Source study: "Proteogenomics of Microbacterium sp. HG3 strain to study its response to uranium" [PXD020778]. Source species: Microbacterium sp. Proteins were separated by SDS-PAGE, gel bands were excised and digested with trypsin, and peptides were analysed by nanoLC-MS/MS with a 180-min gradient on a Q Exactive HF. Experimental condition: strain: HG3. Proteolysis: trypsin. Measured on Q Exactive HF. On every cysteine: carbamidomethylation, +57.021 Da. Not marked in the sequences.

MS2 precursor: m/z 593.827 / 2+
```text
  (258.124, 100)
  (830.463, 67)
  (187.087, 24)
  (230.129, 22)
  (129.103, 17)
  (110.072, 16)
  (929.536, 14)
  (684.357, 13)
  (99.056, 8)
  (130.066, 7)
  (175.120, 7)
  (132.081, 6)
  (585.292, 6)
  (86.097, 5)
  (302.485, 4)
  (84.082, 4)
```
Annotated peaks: y7 830.463, y8 929.536, b2 258.124, y1-H2O 129.103, a2 230.129, internal PETEK 585.292, internal PETEKV 684.357, K-NH3 immonium 84.082
Possible sequences: {"AWVPETEKVK": "60%"}
Neutral mass: 1185.639 Da